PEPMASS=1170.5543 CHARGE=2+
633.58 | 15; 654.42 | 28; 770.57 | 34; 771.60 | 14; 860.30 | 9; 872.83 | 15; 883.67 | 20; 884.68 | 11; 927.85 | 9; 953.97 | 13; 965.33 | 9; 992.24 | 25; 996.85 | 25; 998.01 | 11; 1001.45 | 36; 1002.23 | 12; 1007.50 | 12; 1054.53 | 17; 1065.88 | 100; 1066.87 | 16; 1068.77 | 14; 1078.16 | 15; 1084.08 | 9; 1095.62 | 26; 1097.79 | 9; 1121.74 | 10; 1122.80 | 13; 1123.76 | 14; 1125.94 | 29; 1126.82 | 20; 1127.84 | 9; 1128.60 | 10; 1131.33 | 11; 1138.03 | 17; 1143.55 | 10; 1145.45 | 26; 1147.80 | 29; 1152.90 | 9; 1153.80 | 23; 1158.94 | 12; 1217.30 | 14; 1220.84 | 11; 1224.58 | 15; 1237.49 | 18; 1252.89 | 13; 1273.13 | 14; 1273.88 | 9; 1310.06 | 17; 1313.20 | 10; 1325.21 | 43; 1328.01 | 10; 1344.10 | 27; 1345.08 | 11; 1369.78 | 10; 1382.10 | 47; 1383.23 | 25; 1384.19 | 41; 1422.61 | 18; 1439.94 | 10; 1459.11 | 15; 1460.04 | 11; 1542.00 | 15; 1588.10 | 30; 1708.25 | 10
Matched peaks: [(633.58, "y5"), (770.57, "y6 +H"), (883.67, "y7 +L"), (996.85, "y8 +L"), (1125.94, "y9 +E"), (1344.10, "y11 +AF"), (1459.11, "y12 +D"), (1588.10, "y13 +E"), (872.83, "y15++ +GV"), (1001.45, "y17++ +EQ"), (654.42, "b6"), (1068.77, "b10"), (1439.94, "b13-H2O"), (771.60, "y6 13C"), (884.68, "y7 13C"), (998.01, "y8 13C"), (1126.82, "y9 13C"), (1345.08, "y11 13C"), (1460.04, "y12 13C")]
Candidate peptides:
1. [Gln->pyro-Glu]-QIDEQGVEDAFELLHEISER (99%)
PTMs: cyclisation to pyroglutamate on the N-terminus
Molecular formula: C101H154N26O38
Monoisotopic mass: 2339.0917 Da
Share of listed intensity explained: 32%
Neutral mass: 2339.094 Da
Order not fixed by the main ion series: Q1-D3, E4-Q5, E16-R20

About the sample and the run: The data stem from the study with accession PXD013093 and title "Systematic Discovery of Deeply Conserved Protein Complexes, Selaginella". Species of origin: Selaginella moellendorffii. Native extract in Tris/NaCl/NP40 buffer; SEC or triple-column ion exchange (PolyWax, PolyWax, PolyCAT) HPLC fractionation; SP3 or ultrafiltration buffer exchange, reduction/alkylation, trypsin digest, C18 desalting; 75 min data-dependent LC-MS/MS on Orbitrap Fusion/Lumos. Recorded for this sample: run type: fraction series; material: green tissue; extract: native protein extract, size exclusion chromatography; fraction: SEC fraction 04. The protease here was trypsin. Run on Orbitrap Fusion Lumos. Fragments were measured at unit resolution, so match them within 0.5 m/z.